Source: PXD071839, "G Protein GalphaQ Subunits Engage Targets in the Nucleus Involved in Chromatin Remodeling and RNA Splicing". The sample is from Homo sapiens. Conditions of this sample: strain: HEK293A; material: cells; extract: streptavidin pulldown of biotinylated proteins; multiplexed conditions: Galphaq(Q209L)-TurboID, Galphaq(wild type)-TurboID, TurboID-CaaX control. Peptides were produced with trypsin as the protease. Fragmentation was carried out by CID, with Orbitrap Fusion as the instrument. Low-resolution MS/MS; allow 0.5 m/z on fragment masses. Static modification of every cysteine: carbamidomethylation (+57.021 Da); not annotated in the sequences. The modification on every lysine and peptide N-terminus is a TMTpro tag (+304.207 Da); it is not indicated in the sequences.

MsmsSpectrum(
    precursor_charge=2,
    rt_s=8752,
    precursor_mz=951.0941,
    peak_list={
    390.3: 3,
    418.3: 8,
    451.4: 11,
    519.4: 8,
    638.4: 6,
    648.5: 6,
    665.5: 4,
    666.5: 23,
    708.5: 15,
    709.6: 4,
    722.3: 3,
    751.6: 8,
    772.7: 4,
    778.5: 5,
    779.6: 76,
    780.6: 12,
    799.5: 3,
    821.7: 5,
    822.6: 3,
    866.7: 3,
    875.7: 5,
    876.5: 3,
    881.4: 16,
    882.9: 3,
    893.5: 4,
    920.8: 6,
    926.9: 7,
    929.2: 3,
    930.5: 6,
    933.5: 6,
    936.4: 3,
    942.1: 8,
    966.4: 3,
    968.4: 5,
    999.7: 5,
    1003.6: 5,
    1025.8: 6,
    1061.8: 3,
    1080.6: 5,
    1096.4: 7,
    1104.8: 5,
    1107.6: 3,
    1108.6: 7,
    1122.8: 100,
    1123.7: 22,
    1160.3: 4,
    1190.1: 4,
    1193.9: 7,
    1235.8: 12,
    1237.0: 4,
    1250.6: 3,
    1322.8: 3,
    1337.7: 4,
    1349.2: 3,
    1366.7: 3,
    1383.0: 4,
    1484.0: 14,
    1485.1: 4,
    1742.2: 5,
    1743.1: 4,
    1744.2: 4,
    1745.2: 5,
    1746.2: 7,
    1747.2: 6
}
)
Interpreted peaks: 451.4 = y(1), 708.5 = y(4), 821.7 = y(5), 1025.8 = y(7), 1122.8 = y(8), 1235.8 = y(9), 1383.0 = y(10), 1484.0 = y(11), 418.3 = b(1), 519.4 = b(2), 666.5 = b(3), 779.6 = b(4), 933.5 = b(6), 1080.6 = b(7), 1193.9 = b(8), 1337.7 = b(10), 1104.8 = y(8)-H2O, 648.5 = b(3)-H2O, 390.3 = a(1), 751.6 = a(4), 942.1 = precursor-H2O^2+, 709.6 = y(4) isotope, 780.6 = b(4) isotope, 822.6 = y(5) isotope, 1123.7 = y(8) isotope, 1485.1 = y(11) isotope
Candidate: LTFIPGFIGSLK (prob. 99%)
Modified residues: only the fixed ones
Molecular formula: C80[13C]14H151N15[15N]4O21
Calculated monoisotopic mass: 1900.1683 Da
Share of listed intensity explained: 68%
Backbone bonds with an ion: 10 of 11
Source protein: Erbin (ERBIN, Q96RT1)
Taxon: Homo sapiens